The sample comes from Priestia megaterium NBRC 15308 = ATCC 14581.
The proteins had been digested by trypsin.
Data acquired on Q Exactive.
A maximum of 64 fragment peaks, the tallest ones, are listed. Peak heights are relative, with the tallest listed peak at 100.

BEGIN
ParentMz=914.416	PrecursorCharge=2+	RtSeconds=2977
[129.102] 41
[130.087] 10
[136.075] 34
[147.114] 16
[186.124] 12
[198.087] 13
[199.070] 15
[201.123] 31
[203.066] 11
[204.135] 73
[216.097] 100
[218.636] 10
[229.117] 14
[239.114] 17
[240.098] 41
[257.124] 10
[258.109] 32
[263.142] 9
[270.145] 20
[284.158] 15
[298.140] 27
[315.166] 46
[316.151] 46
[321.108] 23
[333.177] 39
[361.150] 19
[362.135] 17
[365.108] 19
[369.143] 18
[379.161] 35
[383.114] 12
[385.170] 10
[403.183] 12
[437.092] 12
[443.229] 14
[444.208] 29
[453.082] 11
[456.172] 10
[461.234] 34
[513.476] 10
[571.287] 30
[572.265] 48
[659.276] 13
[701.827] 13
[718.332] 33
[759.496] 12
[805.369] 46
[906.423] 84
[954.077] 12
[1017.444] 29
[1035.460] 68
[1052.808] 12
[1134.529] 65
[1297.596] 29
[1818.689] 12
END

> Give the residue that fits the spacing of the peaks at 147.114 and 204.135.
Difference 57.021, in line with glycine (G) (residue mass 57.021).

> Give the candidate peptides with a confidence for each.
SDISQYVETSEQQEGK
ID confidence: 0.99
Runners-up: nothing close

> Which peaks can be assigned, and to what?
y1 (147.114); y2 (204.135); y3 (333.177); y4 (461.234); y6 (718.332); y7 (805.369); y8 (906.423); y9 (1035.460); y10 (1134.529); y11 (1297.596); b2 (203.066); b3 (316.151); b4 (403.183); y1-H2O (129.102); y1-NH3 (130.087); y2-H2O (186.124); y3-H2O (315.166); y4-H2O (443.229); y4-NH3 (444.208); y5-H2O (571.287); y5-NH3 (572.265); y9-H2O (1017.444); b3-H2O (298.140); b4-H2O (385.170); internal SQ-H2O (198.087); internal IS (201.123); internal SQ (216.097); internal DI (229.117); internal EQ-H2O (240.098); internal QQ (257.124); internal EQ (258.109); internal YV (263.142); internal SQY-H2O (361.150); internal SQY (379.161); imm. Y (136.075)

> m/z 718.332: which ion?
The peak at m/z 718.332 comes from y6, that is, the last 6 residues (EQQEGK), charge 1+.